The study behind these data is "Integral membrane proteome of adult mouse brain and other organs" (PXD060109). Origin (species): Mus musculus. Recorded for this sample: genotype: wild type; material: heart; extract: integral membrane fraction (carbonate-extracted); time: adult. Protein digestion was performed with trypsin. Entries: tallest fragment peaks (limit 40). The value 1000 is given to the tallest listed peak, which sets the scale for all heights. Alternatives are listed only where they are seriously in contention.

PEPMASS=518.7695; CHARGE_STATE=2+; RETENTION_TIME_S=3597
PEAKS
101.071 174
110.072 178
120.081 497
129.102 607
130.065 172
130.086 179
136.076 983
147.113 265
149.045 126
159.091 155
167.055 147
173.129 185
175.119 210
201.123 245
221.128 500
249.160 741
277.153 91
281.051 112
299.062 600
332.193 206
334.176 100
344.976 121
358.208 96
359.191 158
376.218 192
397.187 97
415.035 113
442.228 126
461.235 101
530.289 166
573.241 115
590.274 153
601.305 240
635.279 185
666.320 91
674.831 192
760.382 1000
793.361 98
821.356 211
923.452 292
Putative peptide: LYGLEEGQK
Match probability: 99%
Mods: none; Mass error: +0.7 ppm; Explained intensity: 48%; Organism: Mus musculus; Measured neutral mass: 1035.524 Da; Order not fixed by the main ion series: G7-Q8
Interpreted peaks: y1 +K = 147.113, y3 +GQ = 332.193, y4 +E = 461.235, y5 +E = 590.274, y7 +GL = 760.382, y8 +Y = 923.452, b2 +LY = 277.153, b3 +G = 334.176, y1-H2O = 129.102, y1-NH3 = 130.086, a2 = 249.160, imm(Q) = 101.071, imm(Y) = 136.076